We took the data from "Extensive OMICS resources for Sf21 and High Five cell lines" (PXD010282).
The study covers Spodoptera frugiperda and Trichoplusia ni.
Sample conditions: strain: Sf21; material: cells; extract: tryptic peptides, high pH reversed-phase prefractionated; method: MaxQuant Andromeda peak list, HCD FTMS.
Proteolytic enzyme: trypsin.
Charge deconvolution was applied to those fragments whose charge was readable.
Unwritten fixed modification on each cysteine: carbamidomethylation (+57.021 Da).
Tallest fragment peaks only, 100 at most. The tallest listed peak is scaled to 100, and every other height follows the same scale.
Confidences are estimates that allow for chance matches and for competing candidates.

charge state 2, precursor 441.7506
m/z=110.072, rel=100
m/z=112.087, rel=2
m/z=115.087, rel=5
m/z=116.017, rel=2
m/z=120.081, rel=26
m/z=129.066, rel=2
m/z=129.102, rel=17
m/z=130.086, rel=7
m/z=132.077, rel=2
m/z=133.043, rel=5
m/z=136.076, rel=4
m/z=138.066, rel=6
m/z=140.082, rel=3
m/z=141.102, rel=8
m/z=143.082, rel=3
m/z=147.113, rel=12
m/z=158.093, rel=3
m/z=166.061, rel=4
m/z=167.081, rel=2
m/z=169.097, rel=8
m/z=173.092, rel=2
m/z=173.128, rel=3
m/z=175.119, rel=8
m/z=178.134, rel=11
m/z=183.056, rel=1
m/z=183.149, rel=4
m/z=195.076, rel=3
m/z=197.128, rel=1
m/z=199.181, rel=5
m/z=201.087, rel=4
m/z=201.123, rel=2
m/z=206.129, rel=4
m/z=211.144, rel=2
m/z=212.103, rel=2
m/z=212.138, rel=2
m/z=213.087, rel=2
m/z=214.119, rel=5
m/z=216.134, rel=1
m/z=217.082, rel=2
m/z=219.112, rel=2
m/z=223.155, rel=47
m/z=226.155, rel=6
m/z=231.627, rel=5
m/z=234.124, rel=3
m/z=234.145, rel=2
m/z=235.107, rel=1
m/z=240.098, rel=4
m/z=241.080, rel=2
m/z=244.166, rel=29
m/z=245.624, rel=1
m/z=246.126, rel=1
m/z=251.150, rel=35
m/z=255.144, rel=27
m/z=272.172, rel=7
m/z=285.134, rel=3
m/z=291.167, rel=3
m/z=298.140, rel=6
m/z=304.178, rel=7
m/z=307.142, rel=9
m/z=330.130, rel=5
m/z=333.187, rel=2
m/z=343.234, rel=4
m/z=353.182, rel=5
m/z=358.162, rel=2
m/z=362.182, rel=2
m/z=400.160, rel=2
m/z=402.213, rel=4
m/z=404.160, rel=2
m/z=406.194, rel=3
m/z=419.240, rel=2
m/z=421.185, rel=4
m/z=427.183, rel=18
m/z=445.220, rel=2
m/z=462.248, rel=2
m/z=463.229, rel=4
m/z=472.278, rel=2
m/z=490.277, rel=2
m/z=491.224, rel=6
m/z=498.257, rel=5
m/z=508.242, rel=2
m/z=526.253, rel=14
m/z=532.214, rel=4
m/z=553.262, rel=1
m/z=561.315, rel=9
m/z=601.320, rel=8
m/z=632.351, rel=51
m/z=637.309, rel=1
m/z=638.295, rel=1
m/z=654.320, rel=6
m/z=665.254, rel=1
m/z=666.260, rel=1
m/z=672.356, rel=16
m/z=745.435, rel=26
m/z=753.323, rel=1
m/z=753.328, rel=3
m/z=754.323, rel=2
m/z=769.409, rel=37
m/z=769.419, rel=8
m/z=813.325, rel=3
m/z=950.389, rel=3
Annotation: 175.119 -> y1 | 272.172 -> y2 | 419.240 -> y3 | 490.277 -> y4 | 561.315 -> y5 | 632.351 -> y6 | 745.435 -> y7 | 251.150 -> b2 | 158.093 -> y1-17 | 255.144 -> y2-17 | 402.213 -> y3-17 | 304.178 -> b3-18 | 223.155 -> a2 | 115.087 -> int(AA-28) | 143.082 -> int(AA) | 214.119 -> int(AAA) | 219.112 -> int(AF) | 110.072 -> immonium H | 112.087 -> immonium R-17 | 120.081 -> immonium F
Rank 1: HLAAAFPR, near certain
Modified residues: none; Chemical formula: C41H63N13O9; Monoisotopic mass: 881.4872 Da; Precursor error: -0.6 ppm; Intensity explained: 49%; Bonds covered: 7 of 7; Protein: Leucine carboxyl methyltransferase 1 (LOC118278292, A0A2H1WG20); Protein's organism: Spodoptera frugiperda; Measured neutral mass: 881.487 Da; Order not fixed by the main ion series: none